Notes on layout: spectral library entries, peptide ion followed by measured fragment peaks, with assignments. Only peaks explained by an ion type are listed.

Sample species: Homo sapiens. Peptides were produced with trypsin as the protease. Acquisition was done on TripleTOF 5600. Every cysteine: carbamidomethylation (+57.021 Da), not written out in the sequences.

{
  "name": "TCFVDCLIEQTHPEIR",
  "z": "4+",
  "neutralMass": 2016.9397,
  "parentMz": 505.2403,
  "x": [243.133, 262.081, 288.203, 432.224, 440.732, 496.213, 496.252, 497.276, 514.303, 552.792, 561.793, 605.231, 618.353, 623.256, 651.367, 752.401, 755.285, 765.258, 783.272, 878.369, 1009.501],
  "I": [0.14, 0.16, 0.24, 0.20, 0.09, 0.10, 0.52, 0.10, 1.00, 0.09, 0.62, 0.12, 0.11, 0.31, 0.31, 0.30, 0.10, 0.12, 0.24, 0.14, 0.09],
  "assignment": ["internal IE", "b2", "y2", "y7-NH3++", "y7++", "internal EQTH", "y8-H2O++", "y4-NH3", "y4", "y9-H2O++", "y9++", "b5-H2O", "y10++", "b5", "y5", "y6", "a6", "b6-H2O", "b6", "b7-H2O", "y8"]
}
Conf.: confident

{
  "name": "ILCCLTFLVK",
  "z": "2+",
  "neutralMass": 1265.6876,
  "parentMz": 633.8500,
  "x": [227.171, 246.176, 357.161, 359.268, 362.210, 375.170, 387.203, 434.157, 506.344, 520.771, 535.203, 577.311, 607.390, 720.453, 863.464, 880.505, 1040.533, 1153.604],
  "I": [0.22, 0.22, 0.13, 0.11, 0.15, 0.17, 0.16, 0.16, 0.16, 0.44, 0.21, 0.18, 0.21, 0.24, 0.14, 0.50, 1.00, 0.26],
  "assignment": ["b2", "y2", "internal CLT-H2O", "y3", "internal LTF", "internal CLT", "b3", "internal LCC", "y4", "y8++", "internal CCLT", "y9++", "y5", "y6", "y7-NH3", "y7", "y8", "y9"]
}
Conf.: confident